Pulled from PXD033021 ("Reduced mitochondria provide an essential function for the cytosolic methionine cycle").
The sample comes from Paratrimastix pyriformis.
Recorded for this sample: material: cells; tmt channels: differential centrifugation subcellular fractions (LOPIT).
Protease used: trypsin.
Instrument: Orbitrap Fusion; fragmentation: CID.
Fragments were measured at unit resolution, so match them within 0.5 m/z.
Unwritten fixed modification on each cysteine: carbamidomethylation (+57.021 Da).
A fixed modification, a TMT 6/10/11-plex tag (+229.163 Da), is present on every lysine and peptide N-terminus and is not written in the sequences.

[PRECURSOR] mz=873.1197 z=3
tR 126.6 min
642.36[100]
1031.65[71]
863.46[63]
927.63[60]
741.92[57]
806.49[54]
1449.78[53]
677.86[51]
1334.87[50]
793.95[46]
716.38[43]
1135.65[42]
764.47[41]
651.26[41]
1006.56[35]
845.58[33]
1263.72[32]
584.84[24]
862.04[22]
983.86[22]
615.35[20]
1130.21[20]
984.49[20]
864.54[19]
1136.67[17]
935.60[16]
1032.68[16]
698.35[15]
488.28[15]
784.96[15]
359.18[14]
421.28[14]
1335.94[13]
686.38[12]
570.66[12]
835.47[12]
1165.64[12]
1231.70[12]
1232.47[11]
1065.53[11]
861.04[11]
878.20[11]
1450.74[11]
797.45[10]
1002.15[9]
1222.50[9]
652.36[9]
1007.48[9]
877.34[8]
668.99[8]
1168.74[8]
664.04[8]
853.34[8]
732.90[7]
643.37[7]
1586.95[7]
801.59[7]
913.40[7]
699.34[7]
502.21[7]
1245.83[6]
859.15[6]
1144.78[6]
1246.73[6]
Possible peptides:
- SQGITFPAHDAQEELLYEALR (99%)
Mods: only the fixed ones
Chemical formula: C114[13C]4H182N29[15N]O37
Share of listed intensity explained: 87%
Bond coverage: 16 of 20
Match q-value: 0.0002
Protein match: Highly reducing polyketide synthase sdnO (PAPYR_8743, A0ABQ8UFG9)
Position in protein: 323-343
Peak assignments: 642.36 [b10++], 1031.65 [b8+], 863.46 [b6+], 927.63 [b15++], 741.92 [b12++], 806.49 [b13++], 1449.78 [y12+], 677.86 [b11++], 1334.87 [y11+], 793.95 [y13++], 716.38 [b5+], 1135.65 [y9+], 764.47 [y6+], 651.26 [y5+], 1006.56 [y8+], 845.58 [b6-H2O+], 1263.72 [y10+], 584.84 [b9++], 862.04 [b14-H2O++], 983.86 [b16++], 615.35 [b4+], 1130.21 [b18++], 864.54 [b6+ iso1], 1136.67 [y9+ iso1], 1032.68 [b8+ iso1], 698.35 [b5-H2O+], 488.28 [y4+], 784.96 [y13-H2O++], 359.18 [y3+], 1335.94 [y11+ iso1], 1165.64 [b19++], 1065.53 [b17++], 878.20 [y15++], 1450.74 [y12+ iso1], 797.45 [b13-H2O++], 1002.15 [y17++], 1222.50 [b20++], 652.36 [y5+ iso1], 1007.48 [y8+ iso1], 668.99 [b11-H2O++], 1168.74 [b9+], 732.90 [b12-H2O++], 1586.95 [y13+], 502.21 [b3+], 1245.83 [y10-H2O+], 1246.73 [y10-H2O+ iso1]